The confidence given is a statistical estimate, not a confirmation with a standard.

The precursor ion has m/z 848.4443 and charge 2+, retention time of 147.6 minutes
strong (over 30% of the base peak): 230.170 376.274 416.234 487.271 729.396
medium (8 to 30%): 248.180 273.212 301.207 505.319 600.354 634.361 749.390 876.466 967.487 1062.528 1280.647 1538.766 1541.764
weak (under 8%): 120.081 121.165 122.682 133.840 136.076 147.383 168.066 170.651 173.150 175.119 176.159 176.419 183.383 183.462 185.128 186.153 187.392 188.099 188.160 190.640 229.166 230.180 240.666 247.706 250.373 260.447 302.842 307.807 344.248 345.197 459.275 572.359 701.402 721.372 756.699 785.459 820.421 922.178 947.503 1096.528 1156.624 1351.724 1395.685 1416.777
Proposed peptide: [TMT6plex]-ADALEFADEEK[TMT6plex]
Estimated confidence: 99%
Modifications: a TMT 6/10/11-plex tag on the N-terminus and a TMT 6/10/11-plex tag on K11 | Formula: C69[13C]8H120N14[15N]2O26 | Monoisotopic mass: 1694.8769 Da | Precursor error: -1.7 ppm | Intensity explained: 74% | Cleavages seen: 10 of 10 | Specificity: one end was not made by the enzyme | Order taken from the database: none
Fragment ions: 120.081 immonium F, 185.128 int. AL, 230.170 whole tag, 273.212 a_1, 301.207 b_1, 376.274 y_1, 416.234 b_2, 459.275 a_3, 487.271 b_3, 505.319 y_2, 572.359 a_4, 600.354 b_4, 634.361 y_3, 701.402 a_5, 729.396 b_5, 749.390 y_4, 820.421 y_5, 876.466 b_6, 947.503 b_7, 967.487 y_6, 1062.528 b_8, 1096.528 y_7, 1280.647 y_9, 1395.685 y_10

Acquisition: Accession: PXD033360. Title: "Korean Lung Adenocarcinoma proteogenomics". Sample from Homo sapiens. The sample: material: lung tissue; clinical group: never-smoker lung adenocarcinoma without EGFR or ALK alteration; extract: tryptic peptides, high-pH reversed-phase fraction, global proteome; fraction: 13. The peptides come from proteins digested with trypsin. Setup: Q Exactive, HCD.